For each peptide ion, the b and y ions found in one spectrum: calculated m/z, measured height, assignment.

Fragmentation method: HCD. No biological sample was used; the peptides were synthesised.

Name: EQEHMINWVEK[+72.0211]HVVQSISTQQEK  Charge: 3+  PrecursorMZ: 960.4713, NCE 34
147.113 234 y1
258.108 192 b2
276.155 154 y2
387.151 67 b3
404.214 163 y3
524.210 254 b4
532.273 116 y4
534.732 39 b8²⁺
633.320 250 y5
655.250 328 b5
692.365 118 y12²⁺
720.352 554 y6
748.846 28 b11²⁺
768.334 334 b6
792.423 92 y13²⁺
817.375 296 b12²⁺
833.436 180 y7
856.944 32 y14²⁺
866.909 189 b13²⁺
882.377 190 b7
916.443 166 b14²⁺
920.468 477 y8
980.473 117 b15²⁺
999.518 37 y16²⁺
1023.989 56 b16²⁺
1048.527 479 y9
1056.540 136 y17²⁺
1068.457 221 b8
1113.082 130 y18²⁺
1147.595 999 y10
1167.525 160 b9
1174.571 45 b19²⁺
1178.602 108 y19²⁺
1246.664 402 y11
1247.131 67 y20²⁺
1296.568 296 b10
1311.653 47 y21²⁺
1383.723 240 y12
1496.684 253 b11
1583.839 37 y13
1712.881 89 y14

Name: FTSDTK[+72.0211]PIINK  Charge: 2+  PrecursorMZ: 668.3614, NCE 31
147.113 176 y1
249.123 411 b2
261.156 462 y2
292.692 1 y5²⁺
336.155 14 b3
374.240 253 y3
376.677 4 b6²⁺
392.750 17 y6²⁺
425.203 4 b7²⁺
443.274 40 y7²⁺
451.182 55 b4
487.324 34 y4
500.787 12 y8²⁺
544.303 26 y9²⁺
552.230 39 b5
584.377 999 y5
594.827 24 y10²⁺
752.346 32 b6
784.493 171 y6
849.399 8 b7
885.540 160 y7
962.483 11 b8
1000.567 145 y8
1075.567 18 b9
1087.599 471 y9
1188.647 96 y10

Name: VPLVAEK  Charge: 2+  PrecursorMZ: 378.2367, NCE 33
147.113 999 y1
197.128 382 b2
276.155 213 y2
310.213 246 b3
328.703 471 y6²⁺
347.193 477 y3
446.261 655 y4
559.345 524 y5
656.398 241 y6

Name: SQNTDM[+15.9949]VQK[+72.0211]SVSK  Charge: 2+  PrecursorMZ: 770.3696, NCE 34
147.113 541 y1
216.098 999 b2
234.145 715 y2
420.245 665 y4
620.361 578 y5
748.420 339 y6
994.524 384 y8
1109.551 322 y9
1210.598 233 y10
1324.641 512 y11

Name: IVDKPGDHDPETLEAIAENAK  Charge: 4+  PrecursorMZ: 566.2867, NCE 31
147.113 72 y1
213.160 148 b2
218.150 166 y2
231.121 9 y4²⁺
266.640 21 y5²⁺
323.182 52 y6²⁺
328.187 6 b3
332.193 141 y3
358.701 18 y7²⁺
461.235 194 y4
473.237 27 b13³⁺
489.238 106 b9²⁺
532.273 999 y5
537.764 56 b10²⁺
601.304 5 b17³⁺
602.286 119 b11²⁺
644.318 316 b18³⁺
645.357 215 y6
652.810 230 b12²⁺
700.849 8 y13²⁺
709.352 315 b13²⁺
716.394 207 y7
725.383 17 b7
773.873 193 b14²⁺
809.391 149 b15²⁺
845.436 42 y8
977.469 110 b9

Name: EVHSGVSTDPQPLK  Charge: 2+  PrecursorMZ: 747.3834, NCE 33
147.113 175 y1
229.118 16 b2
260.197 73 y2
357.250 988 y3
366.177 376 b3
453.209 98 b4
485.308 12 y4
510.231 87 b5
569.262 20 b11²⁺
582.361 999 y5
609.299 155 b6
633.328 215 y12²⁺
682.862 14 y13²⁺
696.331 32 b7
697.388 36 y6
797.379 17 b8
798.436 26 y7
885.468 145 y8
912.406 336 b9
984.536 41 y9
1009.458 32 b10
1041.557 224 y10
1128.589 367 y11
1137.517 121 b11
1265.648 45 y12

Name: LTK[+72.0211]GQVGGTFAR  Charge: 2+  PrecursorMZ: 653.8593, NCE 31
175.119 999 y1
215.139 123 b2
246.156 24 y2
393.224 84 y3
415.255 32 b3
472.277 48 b4
494.272 14 y4
546.793 71 y10²⁺
551.294 109 y5
600.335 11 b5
608.315 490 y6
707.383 316 y7
835.442 108 y8
892.464 593 y9
1092.580 143 y10
1193.627 11 y11

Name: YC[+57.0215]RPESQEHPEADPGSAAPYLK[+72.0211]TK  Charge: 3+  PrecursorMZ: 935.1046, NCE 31
147.113 158 y1
248.160 190 y2
561.361 69 y4
577.255 30 b4
594.249 102 b9²⁺
602.832 26 y11²⁺
821.477 212 y6
892.514 37 y7
920.881 32 b16²⁺
956.400 999 b17²⁺
1162.556 18 y21²⁺
1204.657 301 y11
1753.724 93 b15

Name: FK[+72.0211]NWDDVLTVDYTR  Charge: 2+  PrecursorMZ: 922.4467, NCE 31
175.119 971 y1
276.167 101 y2
348.192 999 b2
439.230 574 y3
462.235 647 b3
554.257 536 y4
598.793 31 y10²⁺
648.314 96 b4
653.325 356 y5
748.854 35 y12²⁺
754.373 645 y6
763.341 72 b5
848.912 35 y13²⁺
867.457 606 y7
878.368 31 b6
966.525 362 y8
1081.552 290 y9
1191.568 63 b9
1196.579 635 y10
1290.636 58 b10
1382.659 235 y11
1496.702 685 y12